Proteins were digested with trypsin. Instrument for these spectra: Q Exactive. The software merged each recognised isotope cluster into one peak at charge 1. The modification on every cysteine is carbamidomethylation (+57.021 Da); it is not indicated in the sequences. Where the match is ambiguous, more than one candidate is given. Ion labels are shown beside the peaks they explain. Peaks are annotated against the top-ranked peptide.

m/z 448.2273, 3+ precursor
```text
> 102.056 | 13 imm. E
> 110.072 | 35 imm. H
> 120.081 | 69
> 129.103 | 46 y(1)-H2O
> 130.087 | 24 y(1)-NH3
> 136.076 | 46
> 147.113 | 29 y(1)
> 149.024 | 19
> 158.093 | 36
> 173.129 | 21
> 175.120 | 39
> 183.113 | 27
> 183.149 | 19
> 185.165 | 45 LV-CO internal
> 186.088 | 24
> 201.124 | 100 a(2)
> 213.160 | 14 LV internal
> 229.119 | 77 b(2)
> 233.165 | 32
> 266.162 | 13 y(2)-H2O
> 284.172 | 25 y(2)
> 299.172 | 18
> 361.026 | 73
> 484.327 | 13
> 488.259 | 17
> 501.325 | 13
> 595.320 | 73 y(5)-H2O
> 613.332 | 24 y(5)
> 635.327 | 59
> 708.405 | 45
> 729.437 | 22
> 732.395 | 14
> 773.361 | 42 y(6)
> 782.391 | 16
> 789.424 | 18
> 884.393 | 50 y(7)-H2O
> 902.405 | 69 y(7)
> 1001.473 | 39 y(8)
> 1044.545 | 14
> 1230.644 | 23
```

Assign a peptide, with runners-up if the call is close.
LDLVECSELHK
Match probability: 99%

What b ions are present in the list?
b2.

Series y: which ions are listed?
y1, y2, y5, y6, y7 and y8.

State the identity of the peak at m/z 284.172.
Ion y(2) is the peak at m/z 284.172: the last 2 residues (HK), charge 1+.